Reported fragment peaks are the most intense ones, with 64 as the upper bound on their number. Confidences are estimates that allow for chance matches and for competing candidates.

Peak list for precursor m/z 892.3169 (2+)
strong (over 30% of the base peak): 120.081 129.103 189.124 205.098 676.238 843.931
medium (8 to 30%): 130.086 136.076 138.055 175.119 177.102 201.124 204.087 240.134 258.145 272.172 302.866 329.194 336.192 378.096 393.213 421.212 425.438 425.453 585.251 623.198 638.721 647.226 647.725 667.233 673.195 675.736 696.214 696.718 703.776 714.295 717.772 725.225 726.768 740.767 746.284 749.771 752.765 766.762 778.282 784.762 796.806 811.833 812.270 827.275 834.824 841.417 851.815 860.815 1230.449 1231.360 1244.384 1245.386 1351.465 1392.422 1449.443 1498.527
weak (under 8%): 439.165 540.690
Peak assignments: 189.124 is y2; 336.192 is y3; 393.213 is y4; 1230.449 is y11; 258.145 is b2; 812.270 is b6; 1244.384 is b10; 696.214 is b11^2; 240.134 is b2-H2O; 585.251 is b5-H3PO4; 714.295 is b6-H3PO4; 647.226 is b11-H3PO4^2; 675.736 is b12-H3PO4^2; 378.096 is DDM(ox) internal; 120.081 is imm F; 647.725 is b11-H3PO4^2 M+1; 696.718 is b11^2 M+1; 1245.386 is b10 M+1
Proposed peptide: KEES(ph)EESDDDM(ox)GFGL
Certainty: 95%
Also possible: none
Formula: C68H103N16O36PS | Intensity explained: 32% | Bond coverage: 7 of 14 | Measured neutral mass: 1782.619 Da | Peptide ends: one end was not made by the enzyme

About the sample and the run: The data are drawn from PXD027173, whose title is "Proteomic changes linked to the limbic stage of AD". Species of origin: Homo sapiens. Recorded for this sample: material: brain tissue, entorhinal cortex; clinical group: Alzheimer's disease (Braak stage III-IV); extract: Fe(III)-IMAC phosphopeptide enrichment. Protein digestion was performed with trypsin. Setup: Q Exactive HF, HCD.